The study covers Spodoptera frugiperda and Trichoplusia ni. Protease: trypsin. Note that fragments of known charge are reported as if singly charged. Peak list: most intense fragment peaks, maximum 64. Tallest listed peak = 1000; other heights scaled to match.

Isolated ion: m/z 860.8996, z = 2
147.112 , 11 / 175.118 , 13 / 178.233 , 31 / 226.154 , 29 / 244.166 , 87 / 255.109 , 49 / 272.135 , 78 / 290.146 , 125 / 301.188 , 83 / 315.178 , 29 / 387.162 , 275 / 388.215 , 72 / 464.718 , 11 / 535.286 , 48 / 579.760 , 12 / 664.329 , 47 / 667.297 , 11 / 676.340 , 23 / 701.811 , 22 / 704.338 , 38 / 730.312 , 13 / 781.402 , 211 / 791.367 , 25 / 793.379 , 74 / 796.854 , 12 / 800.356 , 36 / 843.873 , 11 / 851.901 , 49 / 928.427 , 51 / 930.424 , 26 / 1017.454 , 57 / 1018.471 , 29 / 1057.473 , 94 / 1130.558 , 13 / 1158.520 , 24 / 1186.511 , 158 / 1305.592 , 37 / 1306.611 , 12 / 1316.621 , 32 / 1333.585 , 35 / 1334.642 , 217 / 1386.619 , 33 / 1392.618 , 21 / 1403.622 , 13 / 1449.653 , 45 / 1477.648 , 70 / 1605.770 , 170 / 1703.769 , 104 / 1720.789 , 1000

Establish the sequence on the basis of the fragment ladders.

Precursor at m/z 860.8996 and 2+, hence neutral mass 1719.785 Da.

y ladder, starting at 19.018 for water plus a proton, read from the C-terminus:
y1 147.112: +128.094 = K
y2 244.166: +97.054 = P
y3 301.188: +57.022 = G
y4 388.215: +87.027 = S
y5 535.286: +147.071 = F
y6 664.329: +129.043 = E
y7 793.379: +129.050 = E
y8 930.424: +137.045 = H
y9 1017.454: +87.030 = S
y ion 1334.642: +317.188 = an unassigned stretch
y ion 1449.653: +115.011 = perhaps D
y ion 1605.770: +156.117 = R
What remains between the final y ion and the whole peptide (MH+)? 115.02 = D

The b ions, taken from the N-terminus, build up from a proton (1.007):
b2 272.135: +271.128 = perhaps D + R (order unknown)
b3 387.162: +115.027 = perhaps D
b ion 704.338: +317.176 = an unassigned stretch
b ion 791.367: +87.029 = S
b ion 928.427: +137.060 = H
b ion 1057.473: +129.046 = E
b ion 1186.511: +129.038 = E
b ion 1333.585: +147.074 = F
b ion 1477.648: +144.063 = perhaps G + S (order unknown)
Subtracting water and the last b ion from MH+: 225.13 = perhaps K + P (order unknown)

Combined: DR(115.027 Da)(317.176 Da)SHEEFSGPK. These steps give only the mass of each gap.

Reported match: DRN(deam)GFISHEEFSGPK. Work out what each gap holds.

N(deam) accounts for the 115.027 gap (calc. 115.027).
GFI accounts for the 317.176 gap (calc. 317.174).
The whole peptide comes to 1719.785 Da, against 1719.785 measured.

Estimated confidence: 0.99
What each peak is:
* 147.112 = y1
* 226.154 = y2-H2O
* 244.166 = y2
* 255.109 = b2-NH3
* 272.135 = b2
* 301.188 = y3
* 387.162 = b3
* 388.215 = y4
* 464.718 = b8 2+
* 535.286 = y5
* 664.329 = y6
* 667.297 = b11 2+
* 676.340 = a6
* 701.811 = b12-H2O 2+
* 704.338 = b6
* 730.312 = b13-H2O 2+
* 791.367 = b7
* 793.379 = y7
* 851.901 = p-H2O 2+
* 928.427 = b8
* 930.424 = y8
* 1017.454 = y9
* 1057.473 = b9
* 1130.558 = y10
* 1158.520 = a10
* 1186.511 = b10
* 1305.592 = a11
* 1316.621 = y12-H2O
* 1333.585 = b11
* 1334.642 = y12
* 1449.653 = y13
* 1477.648 = b13
* 1605.770 = y14
* 1720.789 = p